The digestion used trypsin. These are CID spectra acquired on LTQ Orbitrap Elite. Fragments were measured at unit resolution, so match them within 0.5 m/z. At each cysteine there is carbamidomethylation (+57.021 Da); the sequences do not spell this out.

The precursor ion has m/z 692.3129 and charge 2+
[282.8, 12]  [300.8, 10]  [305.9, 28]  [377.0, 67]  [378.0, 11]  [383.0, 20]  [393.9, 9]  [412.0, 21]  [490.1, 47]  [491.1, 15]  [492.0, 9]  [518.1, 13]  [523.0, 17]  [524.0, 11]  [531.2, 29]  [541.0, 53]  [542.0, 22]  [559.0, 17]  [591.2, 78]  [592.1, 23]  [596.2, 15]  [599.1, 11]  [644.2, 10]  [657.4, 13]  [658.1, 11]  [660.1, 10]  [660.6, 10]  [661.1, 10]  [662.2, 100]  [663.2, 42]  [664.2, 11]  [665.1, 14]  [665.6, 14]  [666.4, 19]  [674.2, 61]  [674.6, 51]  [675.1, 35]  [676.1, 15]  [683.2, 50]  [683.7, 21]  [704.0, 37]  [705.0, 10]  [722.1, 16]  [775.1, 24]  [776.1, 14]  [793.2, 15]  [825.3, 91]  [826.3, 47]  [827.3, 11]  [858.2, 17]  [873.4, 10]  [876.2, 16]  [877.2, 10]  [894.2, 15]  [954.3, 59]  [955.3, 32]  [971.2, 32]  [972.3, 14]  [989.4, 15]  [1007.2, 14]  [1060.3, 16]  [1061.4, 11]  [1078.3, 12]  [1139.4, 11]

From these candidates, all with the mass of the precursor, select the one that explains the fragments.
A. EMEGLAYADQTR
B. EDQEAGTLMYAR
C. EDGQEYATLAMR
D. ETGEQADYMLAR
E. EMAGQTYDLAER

C; EDGQEYATLAMR. Ion matches (b and y): 1 for A, 2 for B, 15 for C, 2 for D and 0 for E.

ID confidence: confident, 99%
Peaks accounted for:
305.9 y2
377.0 y3
490.1 y4
591.2 y5
662.2 y6
825.3 y7
954.3 y8
1139.4 y10
559.0 b5
722.1 b6
793.2 b7
894.2 b8
1007.2 b9
1078.3 b10
644.2 y6-H2O
412.0 b4-H2O
541.0 b5-H2O
775.1 b7-H2O
876.2 b8-H2O
989.4 b9-H2O
1060.3 b10-H2O
683.2 p-H2O^2+
378.0 y3 isotope
491.1 y4 isotope
592.1 y5 isotope
663.2 y6 isotope
826.3 y7 isotope
877.2 b8-H2O isotope
955.3 y8 isotope
1061.4 b10-H2O isotope